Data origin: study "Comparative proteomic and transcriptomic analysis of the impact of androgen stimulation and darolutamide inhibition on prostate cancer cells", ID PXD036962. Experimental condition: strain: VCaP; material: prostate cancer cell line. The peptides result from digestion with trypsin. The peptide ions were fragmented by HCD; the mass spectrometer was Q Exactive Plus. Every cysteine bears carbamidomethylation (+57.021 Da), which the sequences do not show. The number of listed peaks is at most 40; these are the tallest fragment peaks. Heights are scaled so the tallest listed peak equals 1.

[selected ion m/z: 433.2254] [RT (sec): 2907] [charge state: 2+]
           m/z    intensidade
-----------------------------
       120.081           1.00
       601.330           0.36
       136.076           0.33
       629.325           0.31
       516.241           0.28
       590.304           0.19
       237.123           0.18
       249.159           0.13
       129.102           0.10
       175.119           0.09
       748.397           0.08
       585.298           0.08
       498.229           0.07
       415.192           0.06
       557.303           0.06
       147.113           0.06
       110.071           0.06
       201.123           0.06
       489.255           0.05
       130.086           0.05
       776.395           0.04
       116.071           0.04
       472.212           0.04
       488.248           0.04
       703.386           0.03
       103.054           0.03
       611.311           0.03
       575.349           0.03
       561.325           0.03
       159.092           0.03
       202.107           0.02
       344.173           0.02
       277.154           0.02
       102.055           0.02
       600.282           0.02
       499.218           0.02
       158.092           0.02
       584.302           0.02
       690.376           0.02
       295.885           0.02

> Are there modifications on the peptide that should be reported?
No.

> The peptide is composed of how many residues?
7 amino acid residues.

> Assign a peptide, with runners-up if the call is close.
REETIFA, probability 0.98

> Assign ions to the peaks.
102.055 (imm E); 120.081 (imm F); 237.123 (y2); 415.192 (b3); 488.248 (a4); 498.229 (b4-H2O); 499.218 (b4-NH3); 516.241 (b4); 601.330 (a5); 611.311 (b5-H2O); 629.325 (b5); 748.397 (a6); 776.395 (b6)

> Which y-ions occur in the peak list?
y2.

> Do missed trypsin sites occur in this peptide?
1, located after R1.

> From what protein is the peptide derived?
Probable ATP-dependent RNA helicase DDX23 (DDX23, Q9BUQ8), residues 814 to 820.

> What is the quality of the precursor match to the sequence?
Using the theoretical m/z of 433.2243, one obtains an error of +2.4 ppm.